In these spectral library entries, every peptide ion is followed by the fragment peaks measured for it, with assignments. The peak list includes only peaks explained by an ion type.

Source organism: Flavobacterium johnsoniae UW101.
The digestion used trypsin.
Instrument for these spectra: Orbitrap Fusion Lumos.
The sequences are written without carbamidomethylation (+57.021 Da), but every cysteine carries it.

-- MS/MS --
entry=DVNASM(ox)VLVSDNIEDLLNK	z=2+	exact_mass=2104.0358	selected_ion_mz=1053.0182
"mz","rel. int.","Annotation"
"186.086","233","internal-NA"
"187.107","614","a2"
"215.101","392","b2"
"235.074","347","internal-SM(ox)"
"261.154","692","y2"
"317.108","198","internal-SDN"
"329.144","870","b3"
"334.142","333","internal-SM(ox)V"
"358.159","250","internal-IED"
"360.193","176","internal-M(ox)VL"
"374.238","452","y3"
"400.181","556","b4"
"430.191","222","internal-SDNI"
"469.202","217","b5-H2O"
"472.201","199","internal-DNIE"
"487.212","188","b5"
"487.321","480","y4"
"602.347","436","y5"
"616.236","522","b6-H2O"
"634.247","224","b6"
"716.289","181","b7-NH3"
"731.388","424","y6"
"733.314","257","b7"
"958.513","314","y8"
"1073.539","206","y9"
"1160.570","999","y10"
"1259.638","628","y11"
"1372.720","539","y12"
"1471.786","198","y13"
How sure: confident